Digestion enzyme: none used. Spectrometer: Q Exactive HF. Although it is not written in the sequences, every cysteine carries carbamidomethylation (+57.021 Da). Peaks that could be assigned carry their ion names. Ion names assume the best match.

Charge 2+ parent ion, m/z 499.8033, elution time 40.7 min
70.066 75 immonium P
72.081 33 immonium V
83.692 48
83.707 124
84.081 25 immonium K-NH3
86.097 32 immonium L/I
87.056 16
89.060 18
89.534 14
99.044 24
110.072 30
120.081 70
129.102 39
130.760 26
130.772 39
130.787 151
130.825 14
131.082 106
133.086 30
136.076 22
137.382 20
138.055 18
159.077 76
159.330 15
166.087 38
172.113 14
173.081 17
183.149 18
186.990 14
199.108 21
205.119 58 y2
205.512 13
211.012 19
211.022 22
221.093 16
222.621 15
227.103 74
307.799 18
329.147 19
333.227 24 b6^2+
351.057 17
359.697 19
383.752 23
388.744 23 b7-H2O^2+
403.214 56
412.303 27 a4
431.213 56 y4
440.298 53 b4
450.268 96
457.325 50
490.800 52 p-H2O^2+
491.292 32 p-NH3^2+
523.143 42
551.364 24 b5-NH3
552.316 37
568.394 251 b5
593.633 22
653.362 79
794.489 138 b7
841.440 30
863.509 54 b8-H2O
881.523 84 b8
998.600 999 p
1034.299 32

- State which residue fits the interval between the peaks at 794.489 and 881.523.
  Subtraction gives 87.034, which matches the residue mass of serine (S) (87.032).

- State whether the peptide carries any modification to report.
  Modifications to report: none.

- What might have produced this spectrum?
  RLGIKPESV
Certainty: 0.99

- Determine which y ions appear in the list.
  y2 and y4.

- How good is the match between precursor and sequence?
  Using the theoretical m/z of 499.8033, one obtains an error of 0.0 ppm.